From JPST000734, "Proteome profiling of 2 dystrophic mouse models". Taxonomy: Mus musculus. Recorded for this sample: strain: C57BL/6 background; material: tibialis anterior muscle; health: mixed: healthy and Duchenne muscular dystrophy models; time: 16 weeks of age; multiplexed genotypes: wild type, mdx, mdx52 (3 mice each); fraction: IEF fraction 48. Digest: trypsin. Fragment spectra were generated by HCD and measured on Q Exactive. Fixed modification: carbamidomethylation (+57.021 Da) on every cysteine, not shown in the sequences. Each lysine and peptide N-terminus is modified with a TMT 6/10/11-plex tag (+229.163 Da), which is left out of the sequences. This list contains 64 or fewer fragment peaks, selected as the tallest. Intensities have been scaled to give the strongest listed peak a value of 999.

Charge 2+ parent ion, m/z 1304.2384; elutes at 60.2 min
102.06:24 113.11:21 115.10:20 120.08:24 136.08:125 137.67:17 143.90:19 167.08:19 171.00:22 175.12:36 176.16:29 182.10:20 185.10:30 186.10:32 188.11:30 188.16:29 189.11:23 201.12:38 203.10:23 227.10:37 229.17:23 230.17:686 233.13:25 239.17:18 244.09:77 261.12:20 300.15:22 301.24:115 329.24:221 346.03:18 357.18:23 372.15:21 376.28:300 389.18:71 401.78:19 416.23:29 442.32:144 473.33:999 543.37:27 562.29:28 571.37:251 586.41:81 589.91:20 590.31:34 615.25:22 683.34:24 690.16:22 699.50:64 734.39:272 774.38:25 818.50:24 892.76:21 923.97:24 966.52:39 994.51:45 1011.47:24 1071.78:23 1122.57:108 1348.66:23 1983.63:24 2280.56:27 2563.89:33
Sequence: VLEM[+31.9898]PYQGGELSMVILLPK - 0.90
Theoretical neutral mass: 2606.4469 Da | Explained intensity: 80% | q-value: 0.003 | From protein: Leukocyte elastase inhibitor A (Serpinb1a, Q9D154) | Protein's organism: Mus musculus | Order taken from the database: P5-Y6, G8-I15
Matched peaks: 102.06 immonium E | 136.08 immonium Y | 201.12 internal-LS | 230.17 cleaved tag | 233.13 internal-PY-CO | 244.09 internal-GGE | 261.12 internal-PY | 300.15 internal-GEL | 301.24 a1 | 329.24 b1 | 357.18 internal-GGEL | 372.15 internal-QGGE | 376.28 y1 | 389.18 internal-PYQ | 442.32 b2 | 473.33 y2 | 543.37 a3 | 571.37 b3 | 586.41 y3 | 699.50 y4 | 734.39 b4 | 966.52 a6 | 994.51 b6 | 1122.57 b7